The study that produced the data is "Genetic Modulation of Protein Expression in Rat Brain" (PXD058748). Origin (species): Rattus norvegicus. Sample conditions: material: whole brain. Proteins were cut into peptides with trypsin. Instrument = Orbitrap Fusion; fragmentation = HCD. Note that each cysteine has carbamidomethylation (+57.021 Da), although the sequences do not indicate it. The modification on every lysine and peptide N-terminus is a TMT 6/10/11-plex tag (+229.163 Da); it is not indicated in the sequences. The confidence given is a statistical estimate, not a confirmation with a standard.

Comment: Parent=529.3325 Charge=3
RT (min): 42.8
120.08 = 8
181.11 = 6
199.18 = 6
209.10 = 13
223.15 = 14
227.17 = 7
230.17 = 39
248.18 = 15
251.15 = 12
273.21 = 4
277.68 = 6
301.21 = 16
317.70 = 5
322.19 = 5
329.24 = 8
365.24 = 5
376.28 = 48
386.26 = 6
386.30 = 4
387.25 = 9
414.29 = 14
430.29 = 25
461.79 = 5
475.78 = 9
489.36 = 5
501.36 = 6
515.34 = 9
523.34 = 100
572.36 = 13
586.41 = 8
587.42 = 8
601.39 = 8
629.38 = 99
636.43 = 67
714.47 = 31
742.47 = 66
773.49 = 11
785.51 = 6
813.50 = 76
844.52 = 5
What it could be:
* ALTGGIAHLFK (almost certain, 99%)
Modified residues: only the fixed ones; Precursor error: -0.0 ppm; Protein: Dihydrolipoyl dehydrogenase, mitochondrial (Dld, Q6P6R2); Precursor neutral mass: 1584.976 Da; Order taken from the database: none
Annotated peaks: 376.28: y(1) | 523.34: y(2) | 636.43: y(3) | 773.49: y(4) | 387.25: y(4)^2+ | 844.52: y(5) | 301.21: b(1) | 414.29: b(2) | 515.34: b(3) | 572.36: b(4) | 629.38: b(5) | 742.47: b(6) | 813.50: b(7) | 475.78: b(8)^2+ | 273.21: a(1) | 386.30: a(2) | 601.39: a(5) | 714.47: a(6) | 785.51: a(7) | 181.11: int AH-CO | 209.10: int AH | 223.15: int HL-CO | 251.15: int HL | 322.19: int IAH | 120.08: imm. F | 230.17: whole tag